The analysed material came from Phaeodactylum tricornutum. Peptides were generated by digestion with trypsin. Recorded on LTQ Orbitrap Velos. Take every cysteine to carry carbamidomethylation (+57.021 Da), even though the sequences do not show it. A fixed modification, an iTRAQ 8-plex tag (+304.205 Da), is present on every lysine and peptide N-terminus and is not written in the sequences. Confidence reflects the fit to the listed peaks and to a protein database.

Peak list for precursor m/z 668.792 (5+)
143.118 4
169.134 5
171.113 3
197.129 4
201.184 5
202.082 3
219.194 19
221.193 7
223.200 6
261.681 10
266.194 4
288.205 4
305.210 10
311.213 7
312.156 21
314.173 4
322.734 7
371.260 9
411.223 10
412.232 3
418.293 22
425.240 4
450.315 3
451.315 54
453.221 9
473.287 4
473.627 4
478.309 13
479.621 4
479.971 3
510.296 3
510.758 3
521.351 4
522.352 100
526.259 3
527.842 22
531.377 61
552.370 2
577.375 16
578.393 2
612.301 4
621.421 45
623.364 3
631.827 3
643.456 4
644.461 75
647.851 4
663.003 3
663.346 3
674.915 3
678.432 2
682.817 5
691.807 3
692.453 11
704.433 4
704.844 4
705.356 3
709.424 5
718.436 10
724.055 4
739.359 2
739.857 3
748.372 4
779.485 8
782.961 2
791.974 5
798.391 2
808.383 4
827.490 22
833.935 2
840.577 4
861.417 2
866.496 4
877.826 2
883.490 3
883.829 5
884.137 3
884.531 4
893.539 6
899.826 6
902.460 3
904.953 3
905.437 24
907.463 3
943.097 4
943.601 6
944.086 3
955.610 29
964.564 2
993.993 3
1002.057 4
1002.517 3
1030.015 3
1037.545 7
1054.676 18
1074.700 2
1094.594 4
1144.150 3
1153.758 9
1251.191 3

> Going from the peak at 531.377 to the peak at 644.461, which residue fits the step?
Taking the difference yields 113.084, in agreement with leucine or isoleucine (L/I), residue mass 113.084.

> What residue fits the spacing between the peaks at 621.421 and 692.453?
The two peaks differ by 71.032; this matches alanine (A), residue mass 71.037.

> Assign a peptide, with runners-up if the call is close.
LILPVDVVLADKFDNDANSAVAK (99%)

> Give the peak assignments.
522.352 y2, 644.461 b3, 531.377 b2, 451.315 y1, 621.421 y3, 955.610 b6, 418.293 b1, 312.156 int PVD, 1054.676 b7, 692.453 y4, 411.223 int PVDV, 305.210 intact tag, 261.681 y2^2+, 1153.758 b8, 779.485 y5, 311.213 y3^2+, 1037.545 y14^2+, 943.601 b12^2+ isotope, 893.539 y6, 169.134 int PV-CO, 143.118 int AV-CO, 840.577 b5, 425.240 int LPVD, 943.097 b12^2+, 197.129 int PV, 202.082 int NS, 171.113 int AV, 964.564 y7

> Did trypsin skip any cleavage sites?
Cleavage did not occur after K12; the total is 1.

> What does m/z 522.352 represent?
The m/z 522.352 peak is y2, meaning the last 2 residues (AK), charge 1+.